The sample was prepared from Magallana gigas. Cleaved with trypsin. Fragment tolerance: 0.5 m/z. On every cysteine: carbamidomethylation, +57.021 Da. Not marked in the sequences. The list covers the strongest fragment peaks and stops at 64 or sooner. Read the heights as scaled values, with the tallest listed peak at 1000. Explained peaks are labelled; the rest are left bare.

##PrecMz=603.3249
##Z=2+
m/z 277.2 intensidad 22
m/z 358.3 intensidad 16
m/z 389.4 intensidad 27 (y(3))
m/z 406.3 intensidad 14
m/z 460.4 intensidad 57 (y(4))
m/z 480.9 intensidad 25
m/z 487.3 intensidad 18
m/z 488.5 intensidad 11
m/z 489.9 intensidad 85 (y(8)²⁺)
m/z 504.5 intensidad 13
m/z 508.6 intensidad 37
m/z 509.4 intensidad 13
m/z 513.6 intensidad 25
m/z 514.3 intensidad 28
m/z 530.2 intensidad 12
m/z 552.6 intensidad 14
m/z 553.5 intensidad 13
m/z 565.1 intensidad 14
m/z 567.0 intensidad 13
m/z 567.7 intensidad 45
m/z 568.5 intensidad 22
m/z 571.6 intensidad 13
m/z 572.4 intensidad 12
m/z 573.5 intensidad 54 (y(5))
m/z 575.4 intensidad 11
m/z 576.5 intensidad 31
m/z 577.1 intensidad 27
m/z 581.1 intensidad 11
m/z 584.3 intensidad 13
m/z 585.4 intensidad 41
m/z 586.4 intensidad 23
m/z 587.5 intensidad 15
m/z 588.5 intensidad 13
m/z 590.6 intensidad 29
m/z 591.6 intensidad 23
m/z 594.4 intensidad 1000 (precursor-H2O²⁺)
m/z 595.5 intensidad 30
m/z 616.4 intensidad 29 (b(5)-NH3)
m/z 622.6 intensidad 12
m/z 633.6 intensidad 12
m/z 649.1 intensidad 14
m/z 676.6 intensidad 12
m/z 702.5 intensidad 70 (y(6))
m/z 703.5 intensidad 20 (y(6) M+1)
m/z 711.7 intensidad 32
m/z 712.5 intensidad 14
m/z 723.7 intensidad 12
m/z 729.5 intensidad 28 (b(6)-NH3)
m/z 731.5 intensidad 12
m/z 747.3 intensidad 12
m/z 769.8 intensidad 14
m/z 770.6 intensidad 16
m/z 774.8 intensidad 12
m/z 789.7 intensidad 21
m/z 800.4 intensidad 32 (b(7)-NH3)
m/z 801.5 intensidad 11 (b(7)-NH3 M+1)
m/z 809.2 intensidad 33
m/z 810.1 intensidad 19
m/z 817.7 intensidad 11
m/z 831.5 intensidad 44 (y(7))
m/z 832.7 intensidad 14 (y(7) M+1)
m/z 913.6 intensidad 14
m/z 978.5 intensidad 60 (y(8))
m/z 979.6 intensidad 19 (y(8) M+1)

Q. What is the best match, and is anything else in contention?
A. QVFEELALEK
Assignment confidence: 99%

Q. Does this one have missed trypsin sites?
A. Missed sites: 0.